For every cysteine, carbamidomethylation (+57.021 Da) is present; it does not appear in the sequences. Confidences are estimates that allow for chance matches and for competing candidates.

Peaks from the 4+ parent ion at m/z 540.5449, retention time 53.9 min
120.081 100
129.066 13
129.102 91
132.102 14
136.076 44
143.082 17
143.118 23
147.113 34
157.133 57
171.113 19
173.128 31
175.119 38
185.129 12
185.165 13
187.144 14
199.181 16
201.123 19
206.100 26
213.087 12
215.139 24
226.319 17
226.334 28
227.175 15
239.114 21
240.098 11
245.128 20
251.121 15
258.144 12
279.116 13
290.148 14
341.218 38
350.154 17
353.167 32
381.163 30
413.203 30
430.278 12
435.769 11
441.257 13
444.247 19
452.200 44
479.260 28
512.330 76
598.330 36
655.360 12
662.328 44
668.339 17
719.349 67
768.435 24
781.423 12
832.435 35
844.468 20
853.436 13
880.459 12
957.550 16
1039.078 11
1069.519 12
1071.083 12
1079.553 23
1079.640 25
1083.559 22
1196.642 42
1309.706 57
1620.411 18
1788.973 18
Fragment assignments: 136.076: immonium Y, 175.119: y1, 240.098: b2-H2O, 290.148: y2, 598.330: y5-CH4SO, 655.360: b11-H2O++, 662.328: y5, 719.349: y6, 768.435: y7-CH4SO, 832.435: y7, 1083.559: b9-H2O, 1196.642: b10-H2O, 1788.973: y15
Suggested sequence: QEINYTRPVIILGPM[Oxidation]KDR
ID confidence: 90%
Molecular formula: C95H159N27O28S | Calculated monoisotopic mass: 2158.1569 Da | Explained intensity: 24% | Bonds covered: 6 of 17 | Protein's organism: Rattus norvegicus | Residues whose order the peaks leave open: Q1-I3, N4-I11, P14-K16

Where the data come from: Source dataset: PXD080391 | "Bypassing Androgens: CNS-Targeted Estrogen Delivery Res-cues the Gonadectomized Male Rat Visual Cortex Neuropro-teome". Species sampled: Rattus norvegicus. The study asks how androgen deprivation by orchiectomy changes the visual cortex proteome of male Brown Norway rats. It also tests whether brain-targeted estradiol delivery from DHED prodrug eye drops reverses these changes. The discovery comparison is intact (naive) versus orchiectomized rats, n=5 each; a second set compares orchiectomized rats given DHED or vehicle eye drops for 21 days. Sample conditions: strain: Brown Norway; material: visual cortex; treatment: orchiectomy. Proteolytic enzyme: trypsin. Instrument: Orbitrap Exploris 480.